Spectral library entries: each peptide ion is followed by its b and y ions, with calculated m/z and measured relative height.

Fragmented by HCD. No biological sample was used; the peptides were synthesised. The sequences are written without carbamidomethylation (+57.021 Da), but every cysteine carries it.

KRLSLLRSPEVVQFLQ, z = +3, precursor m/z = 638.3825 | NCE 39
147.0764 678 y(1)
260.1605 168 y(2)
285.2033 52 b(2)
407.2289 15 y(3)
434.2980 44 b(7)(2+)
477.8140 23 b(8)(2+)
590.8617 531 b(10)(2+)
640.3959 401 b(11)(2+)
689.9301 481 b(12)(2+)
753.9594 999 b(13)(2+)
827.4936 247 b(14)(2+)
884.0356 44 b(15)(2+)

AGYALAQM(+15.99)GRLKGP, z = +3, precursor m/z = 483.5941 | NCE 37
116.0706 524 y(1)
129.0659 205 b(2)
173.0921 984 y(2)
292.1292 999 b(3)
301.1870 160 y(3)
314.2005 17 y(6)(2+)
363.1663 150 b(4)
387.7182 62 y(7)(2+)
414.2711 35 y(4)
451.7475 163 y(8)(2+)
476.2504 24 b(5)
487.2660 507 y(9)(2+)
543.8080 231 y(10)(2+)
570.3722 37 y(5)
579.3266 164 y(11)(2+)
627.3937 431 y(6)
689.3690 18 y(13)(2+)
774.4291 337 y(7)
902.4877 160 y(8)
973.5248 212 y(9)
1086.6088 14 y(10)

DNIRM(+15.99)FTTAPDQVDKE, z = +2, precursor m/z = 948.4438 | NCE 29
148.0604 29 y(1)
230.0771 104 b(2)
276.1554 725 y(2)
343.1612 48 b(3)
391.1823 611 y(3)
490.2508 222 y(4)
499.2623 108 b(4)
618.3093 295 y(5)
646.2977 48 b(5)
703.8221 53 b(12)(2+)
733.3363 57 y(6)
753.3563 72 b(13)(2+)
777.3669 35 y(13)(2+)
793.3661 107 b(6)
830.3890 791 y(7)
874.9172 37 b(15)(2+)
890.9304 307 y(15)(2+)
894.4138 158 b(7)
901.4261 200 y(8)
995.4615 197 b(8)
1066.4987 999 b(9)
1103.5215 83 y(10)
1250.5900 36 y(11)
1278.5784 232 b(11)
1406.6368 77 b(12)
1505.7053 54 b(13)

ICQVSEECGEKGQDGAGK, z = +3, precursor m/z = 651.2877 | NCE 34
147.1128 123 y(1)
204.1343 290 y(2)
274.1220 429 b(2)
275.1714 67 y(3)
332.1928 382 y(4)
402.1806 171 b(3)
447.2198 130 y(5)
473.7331 28 y(10)(2+)
501.2490 42 b(4)
553.7484 211 y(11)(2+)
618.2697 199 y(12)(2+)
632.2998 307 y(7)
682.7910 204 y(13)(2+)
726.3070 999 y(14)(2+)
760.3948 184 y(8)
775.8412 736 y(15)(2+)
839.8705 388 y(16)(2+)
889.4374 61 y(9)
919.8858 315 y(17)(2+)
946.4589 191 y(10)
1106.4895 161 y(11)
1235.5321 108 y(12)
1364.5747 46 y(13)
1451.6067 190 y(14)

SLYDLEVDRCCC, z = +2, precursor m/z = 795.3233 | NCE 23
179.0485 290 y(1)
201.1234 519 b(2)
339.0791 239 y(2)
364.1867 131 b(3)
479.2137 421 b(4)
499.1098 160 y(3)
556.2201 70 y(8)(2+)
592.2977 185 b(5)
655.2109 257 y(4)
695.2653 373 y(10)(2+)
706.3027 22 b(11)(2+)
721.3403 205 b(6)
751.8073 31 y(11)(2+)
770.2379 812 y(5)
820.4087 74 b(7)
869.3063 919 y(6)
935.4357 26 b(8)
998.3489 999 y(7)
1091.5367 157 b(9)
1111.4329 416 y(8)
1226.4598 591 y(9)
1251.5674 160 b(10)
1389.5232 337 y(10)
1411.5980 163 b(11)

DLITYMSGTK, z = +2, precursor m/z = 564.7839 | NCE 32
147.1128 109 y(1)
229.1183 606 b(2)
305.1819 75 y(3)
392.2140 149 y(4)
523.2545 191 y(5)
686.3178 275 y(6)
787.3655 999 y(7)
900.4495 538 y(8)